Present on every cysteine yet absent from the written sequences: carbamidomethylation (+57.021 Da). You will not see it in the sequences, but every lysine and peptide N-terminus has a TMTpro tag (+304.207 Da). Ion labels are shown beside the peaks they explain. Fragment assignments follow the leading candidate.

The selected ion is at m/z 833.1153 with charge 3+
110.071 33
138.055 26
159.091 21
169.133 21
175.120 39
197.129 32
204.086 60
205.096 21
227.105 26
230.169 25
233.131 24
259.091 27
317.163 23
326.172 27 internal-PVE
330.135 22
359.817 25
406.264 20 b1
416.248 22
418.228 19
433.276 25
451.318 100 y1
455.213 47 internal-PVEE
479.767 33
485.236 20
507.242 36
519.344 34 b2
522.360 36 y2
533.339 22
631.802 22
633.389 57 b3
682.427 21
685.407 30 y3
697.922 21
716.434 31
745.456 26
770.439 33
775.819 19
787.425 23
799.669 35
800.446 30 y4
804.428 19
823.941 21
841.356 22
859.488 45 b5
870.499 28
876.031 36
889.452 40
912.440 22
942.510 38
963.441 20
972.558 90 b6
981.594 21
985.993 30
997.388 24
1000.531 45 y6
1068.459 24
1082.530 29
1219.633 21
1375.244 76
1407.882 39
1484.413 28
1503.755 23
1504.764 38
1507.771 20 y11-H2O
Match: TINPELPVEEAAEDYAK [very high]
Modifications: only the fixed ones; Molecular formula: C99[13C]14H179N21[15N]4O37; Mass error: -0.2 ppm; Explained intensity: 29%; Protein match: 6-phosphogluconolactonase (PGLS, O95336); Peptide ends: one end was not made by the enzyme

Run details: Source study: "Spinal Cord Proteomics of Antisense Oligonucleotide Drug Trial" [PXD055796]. Derived from Homo sapiens. Enzyme used for proteolysis: trypsin. The measurements used Orbitrap Astral as the mass spectrometer and HCD for fragmentation.